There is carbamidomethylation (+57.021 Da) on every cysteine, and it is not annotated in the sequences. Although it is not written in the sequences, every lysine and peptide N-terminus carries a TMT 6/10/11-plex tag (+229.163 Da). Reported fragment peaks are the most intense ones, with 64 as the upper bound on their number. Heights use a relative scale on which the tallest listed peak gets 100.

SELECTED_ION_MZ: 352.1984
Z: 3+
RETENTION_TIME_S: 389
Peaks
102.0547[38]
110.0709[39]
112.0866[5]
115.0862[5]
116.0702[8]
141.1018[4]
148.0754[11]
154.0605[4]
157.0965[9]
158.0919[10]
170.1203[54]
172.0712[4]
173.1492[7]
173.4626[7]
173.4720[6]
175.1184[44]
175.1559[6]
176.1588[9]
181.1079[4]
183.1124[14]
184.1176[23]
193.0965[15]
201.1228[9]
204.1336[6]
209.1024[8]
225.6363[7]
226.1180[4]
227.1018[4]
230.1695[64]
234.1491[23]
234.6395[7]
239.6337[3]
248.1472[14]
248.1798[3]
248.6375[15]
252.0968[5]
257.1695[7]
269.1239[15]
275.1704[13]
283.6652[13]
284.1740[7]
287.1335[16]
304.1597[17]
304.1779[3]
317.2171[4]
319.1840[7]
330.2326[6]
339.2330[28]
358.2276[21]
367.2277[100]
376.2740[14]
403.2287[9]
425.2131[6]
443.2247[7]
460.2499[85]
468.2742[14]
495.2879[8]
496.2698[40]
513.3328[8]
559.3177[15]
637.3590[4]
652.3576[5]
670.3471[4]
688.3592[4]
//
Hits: {"HEVGVER": "99%"}
Modifications: only the fixed ones
Theoretical neutral mass: 1053.5770 Da
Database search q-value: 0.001
Protein: Trehalose synthase-like protein (CTHT_0019540, G0S338)
Protein positions: 962-968
Cleavage: one end was not made by the enzyme
Assigned peaks:
mz,ion
102.0547,imm. E
110.0709,imm. H
112.0866,imm. R-NH3
157.0965,int. VG
158.0919,y1-NH3
175.1184,y1
184.1176,b1++
230.1695,tag ion
239.6337,b2-H2O++
248.6375,b2++
287.1335,y2-NH3
304.1597,y2
339.2330,a1
367.2277,b1
403.2287,y3
443.2247,y4-NH3
460.2499,y4
468.2742,a2
496.2698,b2
559.3177,y5
652.3576,b4
670.3471,y6-H2O
688.3592,y6

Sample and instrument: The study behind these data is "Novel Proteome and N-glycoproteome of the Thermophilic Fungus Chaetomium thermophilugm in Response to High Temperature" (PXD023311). The sample was sourced from Thermochaetoides thermophila. The sample: strain: CGMCC 3.17990; material: mycelium; medium: CCM medium; time: 3 days growth; temperature: 30, 50 and 55 °C mixed in one TMT set; fraction: 1. Proteins were proteolysed with trypsin. Fragment spectra were generated by HCD and measured on Q Exactive Plus.